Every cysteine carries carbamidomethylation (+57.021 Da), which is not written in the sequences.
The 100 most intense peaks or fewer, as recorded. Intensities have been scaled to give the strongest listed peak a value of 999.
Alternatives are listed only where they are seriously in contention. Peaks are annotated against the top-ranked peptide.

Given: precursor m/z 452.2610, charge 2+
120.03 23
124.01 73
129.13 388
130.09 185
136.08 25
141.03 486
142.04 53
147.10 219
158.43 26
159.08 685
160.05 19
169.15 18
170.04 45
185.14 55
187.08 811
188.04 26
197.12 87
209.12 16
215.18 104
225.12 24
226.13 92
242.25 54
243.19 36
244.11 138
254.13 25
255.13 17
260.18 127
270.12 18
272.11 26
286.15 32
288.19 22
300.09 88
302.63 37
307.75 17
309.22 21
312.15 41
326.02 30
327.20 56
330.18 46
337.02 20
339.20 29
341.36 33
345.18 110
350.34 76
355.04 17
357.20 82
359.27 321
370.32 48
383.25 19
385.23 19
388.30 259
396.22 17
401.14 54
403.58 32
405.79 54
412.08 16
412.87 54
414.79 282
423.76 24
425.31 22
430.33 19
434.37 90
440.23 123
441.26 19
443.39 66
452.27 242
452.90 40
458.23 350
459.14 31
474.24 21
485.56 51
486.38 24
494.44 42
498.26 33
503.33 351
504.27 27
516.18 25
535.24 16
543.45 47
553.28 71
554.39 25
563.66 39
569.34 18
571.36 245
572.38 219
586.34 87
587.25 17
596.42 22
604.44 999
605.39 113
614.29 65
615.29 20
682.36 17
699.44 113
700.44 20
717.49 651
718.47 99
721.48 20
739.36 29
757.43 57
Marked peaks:
147.10 y1 +K
260.18 y2 +I
388.30 y3 +K
503.33 y4 +D
604.44 y5 +T
717.49 y6 +L
359.27 y6 2+
187.08 b2 +GE
300.09 b3 +L
401.14 b4 +T
516.18 b5 +D
757.43 b7 +KI
129.13 y1-H2O
242.25 y2-H2O
370.32 y3-H2O
586.34 y5-H2O
699.44 y6-H2O
414.79 y7-H2O 2+
498.26 b5-H2O
739.36 b7-H2O
159.08 a2
272.11 a3
504.27 y4 13C
587.25 y5-H2O 13C
605.39 y5 13C
718.47 y6 13C
Call: GELTDKIK, probability 0.99
Elemental formula: C39H70N10O14 | Calculated mass: 902.5073 Da | Mass error: +0.2 ppm | Share of listed intensity explained: 57% | Cleavages seen: 6 of 7 | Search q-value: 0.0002 | Observed mass: 902.507 Da | Residues the ladder does not order: G1-E2

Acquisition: The study covers Rhizobium sp. Leaf68 and Sphingomonas sp. Leaf257. Enzyme used for proteolysis: trypsin. The mass spectrometer used was Orbitrap Fusion, with HCD as the fragmentation method. Fragment tolerance: 0.5 m/z.